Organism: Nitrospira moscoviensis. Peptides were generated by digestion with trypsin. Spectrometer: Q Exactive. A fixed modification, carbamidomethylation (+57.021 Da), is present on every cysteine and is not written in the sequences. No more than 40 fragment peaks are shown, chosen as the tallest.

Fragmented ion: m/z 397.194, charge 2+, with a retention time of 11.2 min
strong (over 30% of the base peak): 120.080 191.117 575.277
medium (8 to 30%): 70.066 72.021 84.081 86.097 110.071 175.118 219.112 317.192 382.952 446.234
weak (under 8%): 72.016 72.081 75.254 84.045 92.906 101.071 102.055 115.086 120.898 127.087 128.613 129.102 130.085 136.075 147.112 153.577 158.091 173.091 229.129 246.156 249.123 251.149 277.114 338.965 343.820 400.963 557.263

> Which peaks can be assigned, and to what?
ion	m/z
y1 +R	175.12
y2 +A	246.16
y3 +A	317.19
y4 +E	446.23
y5 +E	575.28
b2 +AF	219.11
y1-NH3	158.09
y2-NH3	229.13
y5-H2O	557.26
a2	191.12
internal-FE-CO	249.12
internal-FE	277.11
immonium E-H2O	84.05
immonium E	102.06
immonium F	120.08

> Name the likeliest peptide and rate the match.
AFEEAAR (confidence 99%)

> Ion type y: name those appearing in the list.
y1, y2, y3, y4 and y5.

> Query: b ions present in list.
b2.